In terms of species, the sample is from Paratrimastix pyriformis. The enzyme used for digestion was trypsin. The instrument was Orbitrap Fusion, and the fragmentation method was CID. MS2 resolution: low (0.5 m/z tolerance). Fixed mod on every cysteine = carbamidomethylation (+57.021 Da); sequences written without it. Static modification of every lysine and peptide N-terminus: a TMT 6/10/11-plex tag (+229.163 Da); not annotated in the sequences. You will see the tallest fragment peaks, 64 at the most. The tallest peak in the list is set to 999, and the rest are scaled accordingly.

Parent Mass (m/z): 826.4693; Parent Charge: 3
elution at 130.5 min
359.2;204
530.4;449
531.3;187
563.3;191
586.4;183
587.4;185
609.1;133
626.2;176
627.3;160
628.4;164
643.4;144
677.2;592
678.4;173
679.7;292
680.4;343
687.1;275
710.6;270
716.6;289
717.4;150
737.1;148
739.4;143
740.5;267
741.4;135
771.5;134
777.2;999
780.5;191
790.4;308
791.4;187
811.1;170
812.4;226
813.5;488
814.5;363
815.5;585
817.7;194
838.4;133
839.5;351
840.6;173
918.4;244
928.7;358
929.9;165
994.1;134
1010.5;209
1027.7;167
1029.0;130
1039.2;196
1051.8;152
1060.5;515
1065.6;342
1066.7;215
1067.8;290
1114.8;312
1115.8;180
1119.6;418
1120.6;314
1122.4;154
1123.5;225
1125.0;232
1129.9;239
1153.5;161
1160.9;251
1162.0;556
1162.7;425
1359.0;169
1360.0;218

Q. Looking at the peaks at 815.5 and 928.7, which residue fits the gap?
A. The residue mass of leucine or isoleucine (L/I) is 113.1, which matches the gap of 113.2.

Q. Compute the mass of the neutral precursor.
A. 2476.386 Da, obtained as 3 × (m/z − 1.00728).

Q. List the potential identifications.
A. DFANIQSNPFSVLVKPSR - 0.99

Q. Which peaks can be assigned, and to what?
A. 677.2 -> b4; 815.5 -> y5; 1060.5 -> b15(2+); 1119.6 -> b8; 928.7 -> y6; 680.4 -> y10(2+); 1120.6 -> b8 iso1; 1114.8 -> y8; 790.4 -> b5; 716.6 -> y4; 918.4 -> b6; 359.2 -> y3; 780.5 -> y12(2+); 563.3 -> b3; 791.4 -> b5 iso1; 1115.8 -> y8 iso1; 678.4 -> b4 iso1; 1359.0 -> y10; 1027.7 -> y7; 929.9 -> y6 iso1; 717.4 -> y4 iso1; 737.1 -> y11(2+); 609.1 -> b9(2+)

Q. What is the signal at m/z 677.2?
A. m/z 677.2 represents b4, namely the first 4 residues (DFAN), charge 1+.